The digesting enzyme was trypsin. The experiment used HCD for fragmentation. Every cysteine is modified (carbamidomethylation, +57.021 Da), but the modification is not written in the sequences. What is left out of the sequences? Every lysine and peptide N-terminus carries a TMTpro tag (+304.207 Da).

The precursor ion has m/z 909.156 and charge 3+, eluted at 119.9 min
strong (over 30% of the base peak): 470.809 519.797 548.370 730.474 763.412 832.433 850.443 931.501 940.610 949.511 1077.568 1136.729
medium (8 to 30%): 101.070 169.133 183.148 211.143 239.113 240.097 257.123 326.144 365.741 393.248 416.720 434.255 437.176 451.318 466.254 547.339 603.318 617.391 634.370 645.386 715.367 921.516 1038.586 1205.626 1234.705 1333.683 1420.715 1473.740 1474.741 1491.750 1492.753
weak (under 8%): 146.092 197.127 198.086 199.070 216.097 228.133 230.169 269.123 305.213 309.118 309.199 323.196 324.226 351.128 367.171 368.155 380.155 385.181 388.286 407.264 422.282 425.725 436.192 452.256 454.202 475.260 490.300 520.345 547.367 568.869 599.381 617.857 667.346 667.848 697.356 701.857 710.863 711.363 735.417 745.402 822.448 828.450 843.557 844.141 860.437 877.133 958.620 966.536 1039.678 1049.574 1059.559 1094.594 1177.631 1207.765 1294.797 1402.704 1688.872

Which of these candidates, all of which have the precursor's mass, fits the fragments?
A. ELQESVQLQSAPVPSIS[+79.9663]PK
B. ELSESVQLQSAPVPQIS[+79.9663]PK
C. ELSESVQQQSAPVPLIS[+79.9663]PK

C: ELSESVQQQSAPVPLIS[+79.9663]PK. How many b and y ions does each candidate match? 6 for A, 11 for B and 19 for C.

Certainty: almost certain
Labelled peaks:
451.318 → y1
548.370 → y2
715.367 → y3
828.450 → y4
1038.586 → y6
519.797 → y6++
1234.705 → y8
617.857 → y8++
434.255 → b1
547.339 → b2
634.370 → b3
763.412 → b4
850.443 → b5
949.511 → b6
1077.568 → b7
1205.626 → b8
1333.683 → b9
1420.715 → b10
1491.750 → b11
617.391 → y3-H3PO4
697.356 → y3-H2O
309.199 → y3-H3PO4++
730.474 → y4-H3PO4
365.741 → y4-H3PO4++
843.557 → y5-H3PO4
422.282 → y5-H3PO4++
940.610 → y6-H3PO4
470.809 → y6-H3PO4++
1039.678 → y7-H3PO4
520.345 → y7-H3PO4++
1136.729 → y8-H3PO4
568.869 → y8-H3PO4++
1207.765 → y9-H3PO4
1294.797 → y10-H3PO4
745.402 → b4-H2O
832.433 → b5-H2O
931.501 → b6-H2O
1059.559 → b7-H2O
1402.704 → b10-H2O
1473.740 → b11-H2O
735.417 → a4
822.448 → a5
921.516 → a6
1049.574 → a7
1177.631 → a8
169.133 → int PV-CO
183.148 → int PL-CO
197.127 → int PV
198.086 → int QS-H2O
211.143 → int PL
216.097 → int QS
228.133 → int VQ
257.123 → int QQ
324.226 → int PLI
385.181 → int QQQ
407.264 → int PVPL
101.070 → Q immonium
305.213 → cleaved tag
1474.741 → b11-H2O isotope
1492.753 → b11 isotope